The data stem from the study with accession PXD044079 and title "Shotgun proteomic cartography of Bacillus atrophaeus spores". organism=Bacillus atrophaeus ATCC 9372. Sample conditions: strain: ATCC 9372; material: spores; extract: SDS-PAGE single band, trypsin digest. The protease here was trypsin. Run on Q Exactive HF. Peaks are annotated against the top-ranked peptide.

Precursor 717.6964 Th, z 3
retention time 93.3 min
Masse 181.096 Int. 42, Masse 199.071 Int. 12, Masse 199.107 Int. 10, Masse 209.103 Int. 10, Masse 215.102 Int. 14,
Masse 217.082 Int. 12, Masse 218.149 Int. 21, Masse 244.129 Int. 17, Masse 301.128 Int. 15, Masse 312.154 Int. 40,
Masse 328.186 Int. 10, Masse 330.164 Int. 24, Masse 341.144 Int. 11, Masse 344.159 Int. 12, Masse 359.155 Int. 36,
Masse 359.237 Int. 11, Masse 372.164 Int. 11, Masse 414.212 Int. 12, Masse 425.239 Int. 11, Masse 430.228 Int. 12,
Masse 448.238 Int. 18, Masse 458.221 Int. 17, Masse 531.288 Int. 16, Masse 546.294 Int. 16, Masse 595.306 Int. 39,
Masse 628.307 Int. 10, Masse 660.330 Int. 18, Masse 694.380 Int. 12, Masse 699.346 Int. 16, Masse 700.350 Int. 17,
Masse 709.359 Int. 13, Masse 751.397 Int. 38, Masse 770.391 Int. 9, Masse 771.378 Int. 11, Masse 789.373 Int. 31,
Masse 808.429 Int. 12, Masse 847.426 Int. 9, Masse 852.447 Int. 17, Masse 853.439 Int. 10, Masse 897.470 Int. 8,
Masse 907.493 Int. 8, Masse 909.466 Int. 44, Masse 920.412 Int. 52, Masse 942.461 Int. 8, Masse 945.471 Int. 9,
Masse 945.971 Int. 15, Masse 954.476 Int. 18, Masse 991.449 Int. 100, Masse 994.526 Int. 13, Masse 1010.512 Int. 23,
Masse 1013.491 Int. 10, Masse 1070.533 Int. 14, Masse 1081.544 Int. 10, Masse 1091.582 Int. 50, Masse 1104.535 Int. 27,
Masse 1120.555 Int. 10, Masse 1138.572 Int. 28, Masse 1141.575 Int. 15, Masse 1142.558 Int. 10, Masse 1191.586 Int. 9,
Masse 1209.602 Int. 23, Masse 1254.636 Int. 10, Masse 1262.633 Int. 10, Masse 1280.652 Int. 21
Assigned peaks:
y2 +AK 218.149
y4 +TE 448.238
y5 +F 595.306
y6 +V 694.380
y7 +G 751.397
y8 +T 852.447
y9 +G 909.466
y10 +T 1010.512
y11 +A 1081.544
y12 +G 1138.572
y13 +A 1209.602
y14 +A 1280.652
y15^2 +H 709.359
y17^2 +IY 847.426
y19^2 +DV 954.476
b3 +SGV 244.129
b4 +D 359.155
b5 +V 458.221
b9 942.461
b10 +A 1013.491
b11 +G 1070.533
b12 +A 1141.575
y3-NH3 330.164
y4-H2O 430.228
y12-H2O 1120.555
y13-H2O 1191.586
y14-H2O 1262.633
y15-H2O^2 700.350
y19-H2O^2 945.471
y19-NH3^2 945.971
b4-H2O 341.144
int HA 209.103
int VD 215.102
int YH 301.128
int DVI 328.186
int YHA 372.164
int IYH 414.212
Best match: SGVDVIYHAAGATGTGVFTEAK (confidence 0.99)
PTMs: none
Explained intensity: 53%
Backbone bonds with an ion: 16 of 21
Organism: Bacillus atrophaeus
Residues the ladder does not order: S1-V3, I6-Y7, T19-E20, A21-K22